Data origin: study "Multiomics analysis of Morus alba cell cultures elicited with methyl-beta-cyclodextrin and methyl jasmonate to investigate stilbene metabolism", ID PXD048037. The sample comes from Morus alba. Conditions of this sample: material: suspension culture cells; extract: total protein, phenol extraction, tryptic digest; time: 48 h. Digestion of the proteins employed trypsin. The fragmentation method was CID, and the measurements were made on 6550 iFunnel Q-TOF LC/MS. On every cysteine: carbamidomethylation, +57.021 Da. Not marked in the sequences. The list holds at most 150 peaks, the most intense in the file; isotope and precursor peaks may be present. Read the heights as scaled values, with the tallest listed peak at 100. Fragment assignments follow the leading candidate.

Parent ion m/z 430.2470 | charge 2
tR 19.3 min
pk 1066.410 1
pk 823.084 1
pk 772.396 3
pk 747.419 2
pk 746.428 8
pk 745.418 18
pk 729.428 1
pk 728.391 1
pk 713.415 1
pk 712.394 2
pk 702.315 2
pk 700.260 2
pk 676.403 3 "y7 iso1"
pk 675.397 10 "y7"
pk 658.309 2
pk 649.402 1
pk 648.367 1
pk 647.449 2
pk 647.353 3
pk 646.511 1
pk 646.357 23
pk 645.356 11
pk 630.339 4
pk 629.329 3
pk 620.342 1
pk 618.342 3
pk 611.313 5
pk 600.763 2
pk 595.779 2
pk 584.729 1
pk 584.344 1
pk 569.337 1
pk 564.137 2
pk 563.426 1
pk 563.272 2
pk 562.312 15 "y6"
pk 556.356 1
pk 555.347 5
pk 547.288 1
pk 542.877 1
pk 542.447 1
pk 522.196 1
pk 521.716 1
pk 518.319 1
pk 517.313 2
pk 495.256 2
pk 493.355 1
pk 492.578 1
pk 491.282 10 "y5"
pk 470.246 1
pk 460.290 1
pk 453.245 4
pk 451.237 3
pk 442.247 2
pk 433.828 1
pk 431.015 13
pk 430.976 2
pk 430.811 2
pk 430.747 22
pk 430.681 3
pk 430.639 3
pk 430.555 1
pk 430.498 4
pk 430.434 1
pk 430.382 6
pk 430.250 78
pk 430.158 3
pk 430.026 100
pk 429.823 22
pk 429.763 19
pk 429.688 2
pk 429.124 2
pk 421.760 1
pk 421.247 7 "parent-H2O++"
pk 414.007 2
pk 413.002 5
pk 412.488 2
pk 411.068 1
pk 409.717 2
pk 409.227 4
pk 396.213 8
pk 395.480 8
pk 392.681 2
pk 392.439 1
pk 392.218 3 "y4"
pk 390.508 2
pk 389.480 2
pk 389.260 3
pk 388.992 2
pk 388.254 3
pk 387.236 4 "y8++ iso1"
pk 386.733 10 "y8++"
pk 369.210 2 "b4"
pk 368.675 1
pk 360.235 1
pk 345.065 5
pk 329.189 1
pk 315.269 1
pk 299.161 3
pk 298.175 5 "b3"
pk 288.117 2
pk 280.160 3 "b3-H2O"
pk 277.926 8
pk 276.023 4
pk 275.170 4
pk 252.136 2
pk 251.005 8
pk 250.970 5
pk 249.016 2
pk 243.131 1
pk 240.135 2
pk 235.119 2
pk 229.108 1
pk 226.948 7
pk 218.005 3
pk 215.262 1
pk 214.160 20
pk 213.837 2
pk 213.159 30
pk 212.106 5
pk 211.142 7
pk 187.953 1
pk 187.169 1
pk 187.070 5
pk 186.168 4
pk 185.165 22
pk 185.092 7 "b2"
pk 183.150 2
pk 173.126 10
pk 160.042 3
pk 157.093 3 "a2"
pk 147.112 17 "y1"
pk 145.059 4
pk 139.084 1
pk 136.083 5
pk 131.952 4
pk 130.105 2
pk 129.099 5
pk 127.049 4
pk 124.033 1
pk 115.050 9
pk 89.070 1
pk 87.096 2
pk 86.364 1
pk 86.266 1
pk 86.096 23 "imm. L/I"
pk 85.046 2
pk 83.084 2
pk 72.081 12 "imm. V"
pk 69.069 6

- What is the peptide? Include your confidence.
  SPLAVSGTK (0.98)